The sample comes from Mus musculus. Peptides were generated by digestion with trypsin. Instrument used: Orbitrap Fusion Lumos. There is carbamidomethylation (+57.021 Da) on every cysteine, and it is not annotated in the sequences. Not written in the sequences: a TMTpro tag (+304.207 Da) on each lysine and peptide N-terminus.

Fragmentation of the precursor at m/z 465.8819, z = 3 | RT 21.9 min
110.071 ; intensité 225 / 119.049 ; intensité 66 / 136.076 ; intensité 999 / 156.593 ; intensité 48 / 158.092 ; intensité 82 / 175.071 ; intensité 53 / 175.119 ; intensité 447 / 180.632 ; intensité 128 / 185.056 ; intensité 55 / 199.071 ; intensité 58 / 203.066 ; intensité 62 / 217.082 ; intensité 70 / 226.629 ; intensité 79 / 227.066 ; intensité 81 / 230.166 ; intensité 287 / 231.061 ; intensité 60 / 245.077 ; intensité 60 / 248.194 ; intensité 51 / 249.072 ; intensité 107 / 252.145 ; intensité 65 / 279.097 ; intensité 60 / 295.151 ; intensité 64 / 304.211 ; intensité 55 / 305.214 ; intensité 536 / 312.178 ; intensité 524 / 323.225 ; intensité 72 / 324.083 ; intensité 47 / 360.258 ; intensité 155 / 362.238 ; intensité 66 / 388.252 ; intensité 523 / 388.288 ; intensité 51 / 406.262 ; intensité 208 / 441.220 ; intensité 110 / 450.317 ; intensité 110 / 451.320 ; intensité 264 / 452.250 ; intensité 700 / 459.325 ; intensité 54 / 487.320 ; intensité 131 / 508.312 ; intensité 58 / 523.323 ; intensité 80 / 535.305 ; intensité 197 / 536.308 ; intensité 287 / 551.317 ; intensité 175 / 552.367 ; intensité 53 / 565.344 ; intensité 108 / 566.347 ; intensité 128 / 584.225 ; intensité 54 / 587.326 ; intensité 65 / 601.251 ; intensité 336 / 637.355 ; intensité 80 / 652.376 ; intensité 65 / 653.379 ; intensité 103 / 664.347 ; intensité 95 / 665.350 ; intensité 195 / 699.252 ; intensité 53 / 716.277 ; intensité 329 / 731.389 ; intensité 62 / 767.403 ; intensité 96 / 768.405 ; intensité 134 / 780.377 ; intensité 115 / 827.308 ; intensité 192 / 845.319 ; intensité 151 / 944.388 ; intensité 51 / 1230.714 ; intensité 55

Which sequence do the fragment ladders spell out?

For the precursor at m/z 465.8819 in charge state 3+, the neutral mass is 1394.624 Da.

y series, read from the C-terminus, starting from water plus a proton (19.018):
y1 175.119: +156.101 = R
y2 312.178: +137.059 = H
y3 441.220: +129.042 = E
y4 601.251: +160.031 = C(+57.02)
y5 716.277: +115.026 = D
y6 845.319: +129.042 = E
y7 944.388: +99.069 = V
Step from the last y ion to MH+: 451.24 = M(+15.99) with the terminal +304.21

Series: b; read from: N-terminus; start: a proton (1.007):
b1 452.250: +451.243 = M(+15.99) with the terminal +304.21
b2 551.317: +99.067 = V

The spectrum is assigned to M[+15.9949]VEDCEHR, calculated mass 1394.624 Da.

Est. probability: 99%
Assignments: 175.12 -> y1, 312.18 -> y2, 156.59 -> y2++, 441.22 -> y3, 601.25 -> y4, 716.28 -> y5, 845.32 -> y6, 944.39 -> y7, 452.25 -> b1, 551.32 -> b2, 158.09 -> y1-NH3, 295.15 -> y2-NH3, 584.23 -> y4-NH3, 699.25 -> y5-NH3, 827.31 -> y6-H2O, 487.32 -> b2-CH4SO, 731.39 -> b4-CH4SO, 523.32 -> a2, 110.07 -> immonium H, 305.21 -> intact tag